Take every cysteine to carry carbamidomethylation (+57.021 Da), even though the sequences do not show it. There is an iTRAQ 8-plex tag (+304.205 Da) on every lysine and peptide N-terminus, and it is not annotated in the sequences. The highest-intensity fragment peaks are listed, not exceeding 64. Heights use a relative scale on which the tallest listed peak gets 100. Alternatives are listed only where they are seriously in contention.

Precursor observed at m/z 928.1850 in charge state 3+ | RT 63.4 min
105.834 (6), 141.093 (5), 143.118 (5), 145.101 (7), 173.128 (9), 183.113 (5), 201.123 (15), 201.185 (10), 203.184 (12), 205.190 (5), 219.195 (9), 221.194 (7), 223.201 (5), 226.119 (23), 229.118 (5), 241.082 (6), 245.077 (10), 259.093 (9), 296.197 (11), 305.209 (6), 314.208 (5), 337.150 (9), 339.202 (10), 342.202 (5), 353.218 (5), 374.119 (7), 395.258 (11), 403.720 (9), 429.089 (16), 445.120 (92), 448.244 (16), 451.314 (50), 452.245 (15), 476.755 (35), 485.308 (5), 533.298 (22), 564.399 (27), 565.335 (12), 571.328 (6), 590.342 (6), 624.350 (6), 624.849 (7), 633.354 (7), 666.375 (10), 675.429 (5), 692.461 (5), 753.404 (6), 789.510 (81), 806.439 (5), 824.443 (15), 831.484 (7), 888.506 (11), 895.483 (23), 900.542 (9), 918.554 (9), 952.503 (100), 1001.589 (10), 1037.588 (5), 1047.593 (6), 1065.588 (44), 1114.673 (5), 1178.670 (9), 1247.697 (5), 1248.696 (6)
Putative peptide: M[Oxidation]ITSAAGIISLLDEEEPQLK (prob. 99%)
PTMs: oxidation on M1
Theoretical neutral mass: 2781.5295 Da
Share of listed intensity explained: 66%
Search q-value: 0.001
Order taken from the database: S10-E14
Matched peaks:
451.314  y1+
564.399  y2+
692.461  y3+
789.510  y4+
395.258  y4++
918.554  y5+
1047.593  y6+
452.245  b1+
565.335  b2+
666.375  b3+
753.404  b4+
824.443  b5+
895.483  b6+
952.503  b7+
1065.588  b8+
1178.670  b9+
675.429  y3-NH3+
900.542  y5-H2O+
806.439  b5-H2O+
831.484  b6-CH4SO+
888.506  b7-CH4SO+
1001.589  b8-CH4SO+
1114.673  b9-CH4SO+
1247.697  b10-H2O+
1037.588  a8+
173.128  internal-IS-CO
183.113  internal-IS-H2O
201.123  internal-IS
226.119  internal-PQ
229.118  internal-LD
241.082  internal-EE-H2O
245.077  internal-DE
259.093  internal-EE
296.197  internal-IIS-H2O
314.208  internal-IIS
339.202  internal-PQL
342.202  internal-LLD
374.119  internal-DEE
305.209  cleaved tag
1248.696  b10-H2O+ 13C

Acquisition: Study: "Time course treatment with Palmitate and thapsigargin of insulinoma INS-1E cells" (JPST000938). The sample is from Rattus rattus. The sample: material: INS-1E insulinoma cells; strain: INS-1E. Proteolytic enzyme: trypsin. Instrument and fragmentation method: LTQ Orbitrap Velos, HCD.